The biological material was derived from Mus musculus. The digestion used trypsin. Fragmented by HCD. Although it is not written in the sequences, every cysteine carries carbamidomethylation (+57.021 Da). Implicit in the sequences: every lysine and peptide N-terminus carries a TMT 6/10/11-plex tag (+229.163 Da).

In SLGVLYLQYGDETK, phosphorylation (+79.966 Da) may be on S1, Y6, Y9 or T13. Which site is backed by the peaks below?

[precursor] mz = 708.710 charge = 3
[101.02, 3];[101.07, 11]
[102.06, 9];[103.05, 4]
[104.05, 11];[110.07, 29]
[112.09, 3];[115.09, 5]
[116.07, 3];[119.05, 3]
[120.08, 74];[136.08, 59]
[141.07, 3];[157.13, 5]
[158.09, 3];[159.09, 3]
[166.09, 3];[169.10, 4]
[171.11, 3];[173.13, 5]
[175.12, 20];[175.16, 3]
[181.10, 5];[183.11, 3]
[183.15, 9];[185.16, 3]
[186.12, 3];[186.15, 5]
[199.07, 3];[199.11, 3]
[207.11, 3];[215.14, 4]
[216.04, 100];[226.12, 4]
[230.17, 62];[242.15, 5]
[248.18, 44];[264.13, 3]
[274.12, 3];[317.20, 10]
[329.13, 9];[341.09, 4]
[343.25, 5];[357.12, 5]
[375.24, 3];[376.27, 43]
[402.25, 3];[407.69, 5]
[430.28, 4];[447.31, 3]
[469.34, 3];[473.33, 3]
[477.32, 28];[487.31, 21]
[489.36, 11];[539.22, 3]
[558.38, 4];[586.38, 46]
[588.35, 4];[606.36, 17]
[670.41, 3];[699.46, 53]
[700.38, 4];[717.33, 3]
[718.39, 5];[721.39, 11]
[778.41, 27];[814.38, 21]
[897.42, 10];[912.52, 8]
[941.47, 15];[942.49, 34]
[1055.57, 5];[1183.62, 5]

The peptide is SLGVLY[+79.9663]LQYGDETK; the site is Y6. The signal assigned to y6 at 941.47, b6 at 942.49 and b8 at 1183.62 is compatible with Y6 and not with Y9. Y6 accounts for b3 at 487.31, b4 at 586.38 and b5 at 699.46, which S1 cannot do. The observation of y2 at 477.32, y5 at 778.41 and b6 at 942.49 is consistent with Y6 and inconsistent with T13.

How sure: almost certain, 99%
Annotated peaks:
mz,ion
376.27,y1
477.32,y2
606.36,y3
721.39,y4
778.41,y5
941.47,y6
317.20,b1
430.28,b2
487.31,b3
586.38,b4
699.46,b5
942.49,b6
1055.57,b7
1183.62,b8
588.35,y3-H2O
558.38,a4
101.07,imm(Q)
102.06,imm(E)
136.08,imm(Y)
216.04,imm(Y(ph))
230.17,cleaved tag